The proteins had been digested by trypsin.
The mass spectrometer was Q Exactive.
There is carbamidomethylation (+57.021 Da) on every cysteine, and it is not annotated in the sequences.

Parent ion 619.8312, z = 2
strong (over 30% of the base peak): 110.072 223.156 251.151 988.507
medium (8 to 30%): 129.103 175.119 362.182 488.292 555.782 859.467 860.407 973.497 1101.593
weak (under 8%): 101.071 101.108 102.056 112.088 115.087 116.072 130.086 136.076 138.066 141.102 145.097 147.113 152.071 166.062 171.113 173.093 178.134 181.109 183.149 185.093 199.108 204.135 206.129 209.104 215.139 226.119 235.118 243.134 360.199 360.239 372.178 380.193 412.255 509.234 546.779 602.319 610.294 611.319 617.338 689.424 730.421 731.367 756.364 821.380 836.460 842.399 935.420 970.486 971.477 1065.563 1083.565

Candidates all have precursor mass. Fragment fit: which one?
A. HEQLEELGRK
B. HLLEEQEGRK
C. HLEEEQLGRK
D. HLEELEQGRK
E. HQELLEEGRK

Candidate D, HLEELEQGRK.

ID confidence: 0.99
Ions assigned: {"101.071": "imm(Q)", "101.108": "imm(K)", "102.056": "imm(E)", "110.072": "imm(H)", "112.088": "imm(R-NH3)", "129.103": "y1-H2O", "130.086": "y1-NH3", "147.113": "y1", "215.139": "int(LE-CO)", "223.156": "a2", "243.134": "int(LE)", "251.151": "b2", "360.239": "y3", "362.182": "b3-H2O", "372.178": "int(LEE)", "380.193": "b3", "488.292": "y4", "509.234": "b4", "546.779": "b9²⁺", "611.319": "p-NH3²⁺", "617.338": "y5", "730.421": "y6", "859.467": "y7", "971.477": "y8-NH3", "988.507": "y8", "1101.593": "y9"}